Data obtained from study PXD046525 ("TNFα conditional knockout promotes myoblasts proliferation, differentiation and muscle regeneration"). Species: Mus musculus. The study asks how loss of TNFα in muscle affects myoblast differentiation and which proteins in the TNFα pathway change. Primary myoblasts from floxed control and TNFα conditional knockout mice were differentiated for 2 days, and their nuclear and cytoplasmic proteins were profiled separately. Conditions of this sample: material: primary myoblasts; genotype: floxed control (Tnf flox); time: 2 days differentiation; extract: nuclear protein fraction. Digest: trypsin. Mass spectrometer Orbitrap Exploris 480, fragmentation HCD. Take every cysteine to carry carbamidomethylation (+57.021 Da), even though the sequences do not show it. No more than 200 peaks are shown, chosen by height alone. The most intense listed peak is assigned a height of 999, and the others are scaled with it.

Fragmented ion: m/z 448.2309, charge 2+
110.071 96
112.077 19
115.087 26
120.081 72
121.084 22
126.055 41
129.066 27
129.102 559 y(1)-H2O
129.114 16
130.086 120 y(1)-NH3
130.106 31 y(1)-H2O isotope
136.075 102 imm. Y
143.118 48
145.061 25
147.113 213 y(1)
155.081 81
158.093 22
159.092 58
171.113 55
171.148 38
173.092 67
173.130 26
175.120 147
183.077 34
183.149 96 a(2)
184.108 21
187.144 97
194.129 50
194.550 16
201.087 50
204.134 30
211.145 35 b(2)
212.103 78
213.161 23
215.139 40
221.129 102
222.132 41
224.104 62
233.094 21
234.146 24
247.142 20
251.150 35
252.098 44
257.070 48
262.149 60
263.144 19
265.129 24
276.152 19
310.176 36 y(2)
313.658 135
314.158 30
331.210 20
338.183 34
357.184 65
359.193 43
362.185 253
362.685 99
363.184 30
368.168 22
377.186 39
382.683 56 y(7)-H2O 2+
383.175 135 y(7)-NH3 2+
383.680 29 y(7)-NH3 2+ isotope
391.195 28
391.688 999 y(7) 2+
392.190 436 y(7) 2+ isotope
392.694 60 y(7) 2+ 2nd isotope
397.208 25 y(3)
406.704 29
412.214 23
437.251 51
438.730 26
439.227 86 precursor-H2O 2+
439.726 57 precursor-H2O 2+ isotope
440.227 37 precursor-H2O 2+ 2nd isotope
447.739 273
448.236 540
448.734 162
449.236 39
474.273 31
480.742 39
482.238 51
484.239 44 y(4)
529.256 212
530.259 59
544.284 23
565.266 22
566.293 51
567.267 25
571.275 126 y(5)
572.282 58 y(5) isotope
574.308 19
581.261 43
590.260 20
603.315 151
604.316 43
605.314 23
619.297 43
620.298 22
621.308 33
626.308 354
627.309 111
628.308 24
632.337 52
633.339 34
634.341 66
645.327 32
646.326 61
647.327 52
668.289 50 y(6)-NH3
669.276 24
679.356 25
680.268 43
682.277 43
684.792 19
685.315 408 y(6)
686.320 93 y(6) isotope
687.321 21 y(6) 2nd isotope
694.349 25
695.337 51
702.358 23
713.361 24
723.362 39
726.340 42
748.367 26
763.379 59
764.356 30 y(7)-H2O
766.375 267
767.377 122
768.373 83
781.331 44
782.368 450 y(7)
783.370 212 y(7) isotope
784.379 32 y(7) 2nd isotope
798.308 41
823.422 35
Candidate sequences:
1) LPNSSSYK	firm, 99%
Molecular formula: C39H62N10O14; Theoretical neutral mass: 894.4447 Da; Mass error: +2.8 ppm; Bonds covered: 7 of 7; From protein: E3 ubiquitin-protein ligase RNF213 (Rnf213, E9Q555); Protein positions: 1175-1182; Precursor neutral mass: 894.447 Da